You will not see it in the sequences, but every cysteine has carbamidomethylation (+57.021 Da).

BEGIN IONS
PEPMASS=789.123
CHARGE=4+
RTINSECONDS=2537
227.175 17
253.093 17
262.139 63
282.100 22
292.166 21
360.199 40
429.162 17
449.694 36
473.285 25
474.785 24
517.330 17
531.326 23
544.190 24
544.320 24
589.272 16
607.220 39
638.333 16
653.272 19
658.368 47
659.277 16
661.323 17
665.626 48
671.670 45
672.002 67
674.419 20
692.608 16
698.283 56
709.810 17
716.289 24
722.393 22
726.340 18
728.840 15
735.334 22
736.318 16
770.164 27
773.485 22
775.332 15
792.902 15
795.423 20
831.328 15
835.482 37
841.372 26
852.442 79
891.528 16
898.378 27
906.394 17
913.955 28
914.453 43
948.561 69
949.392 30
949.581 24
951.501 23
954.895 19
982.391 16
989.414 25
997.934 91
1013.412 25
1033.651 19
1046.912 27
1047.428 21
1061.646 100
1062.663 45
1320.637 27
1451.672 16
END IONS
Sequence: LIKAHGTAVGLPSEDDMGNS[+79.9663]EVGHNALGAGR
Estimated probability: 95%
Formula: C128H210N41O48PS
Theoretical neutral mass: 3152.4710 Da
Share of listed intensity explained: 43%
Bonds covered: 11 of 30
Order taken from the database: K3-G10, P12-D16, G18-V22, G28-R31
Peak labels:
m/z 1061.646: b11
m/z 997.934: y20-H3PO4 2+
m/z 852.442: y9
m/z 948.561: b10
m/z 698.283: y20 3+
m/z 658.368: y7
m/z 360.199: y4
m/z 1046.912: y20 2+
m/z 1320.637: y14-H3PO4
m/z 841.372: y17-H3PO4 2+
m/z 473.285: y5
m/z 544.190: int(PSEDD)
m/z 474.785: b10 2+
m/z 544.320: y6
m/z 531.326: b11 2+
m/z 795.423: y8
m/z 1033.651: a11
m/z 726.340: y15-H3PO4 2+
m/z 227.175: b2
m/z 709.810: y14 2+
m/z 429.162: int(PSED)
m/z 1451.672: y15-H3PO4
m/z 775.332: y15 2+

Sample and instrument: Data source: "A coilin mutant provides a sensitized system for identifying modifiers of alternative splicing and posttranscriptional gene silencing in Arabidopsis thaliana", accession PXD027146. Species sampled: Arabidopsis thaliana. Conditions of this sample: strain: Col-0; material: seedlings; time: 2 weeks old. Proteins were cut into peptides with trypsin. Instrument used: Q Exactive. Fragmentation used: HCD.